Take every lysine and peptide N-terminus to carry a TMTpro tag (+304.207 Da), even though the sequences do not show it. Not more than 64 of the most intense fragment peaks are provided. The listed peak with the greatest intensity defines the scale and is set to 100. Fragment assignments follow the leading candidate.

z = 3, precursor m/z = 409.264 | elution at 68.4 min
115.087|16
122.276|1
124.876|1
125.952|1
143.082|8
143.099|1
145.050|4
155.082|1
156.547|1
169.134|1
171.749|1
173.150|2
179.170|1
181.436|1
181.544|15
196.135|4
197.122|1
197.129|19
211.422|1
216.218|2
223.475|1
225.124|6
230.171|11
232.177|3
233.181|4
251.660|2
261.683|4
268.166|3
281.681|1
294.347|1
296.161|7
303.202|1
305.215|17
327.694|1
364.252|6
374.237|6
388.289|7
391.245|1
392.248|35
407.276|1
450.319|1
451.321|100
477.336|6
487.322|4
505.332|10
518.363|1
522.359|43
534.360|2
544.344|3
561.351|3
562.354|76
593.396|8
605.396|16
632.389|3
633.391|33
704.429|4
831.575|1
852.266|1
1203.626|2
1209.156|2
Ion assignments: y1 = 451.321, y2 = 522.359, y2++ = 261.683, y3 = 593.396, b1 = 392.248, b2 = 505.332, b3 = 562.354, b4 = 633.391, b5 = 704.429, b2-H2O = 487.322, b3-H2O = 544.344, a1 = 364.252, a2 = 477.336, a3 = 534.360, a4 = 605.396, internal AA-CO = 115.087, internal AA = 143.082, cleaved tag = 305.215
Hits:
- SIGAAAK | almost certain, 98%
Mods: only the fixed ones
Monoisotopic mass: 1224.7687 Da
Backbone bonds with an ion: 6 of 6
Protein match: Heat shock 70 kDa protein 4 (Hspa4, Q61316)
Protein's organism: Mus musculus
Stretches of unproven order: none

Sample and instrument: Taxon: Mus musculus. The digest was prepared with trypsin. The instrument used was Orbitrap Fusion.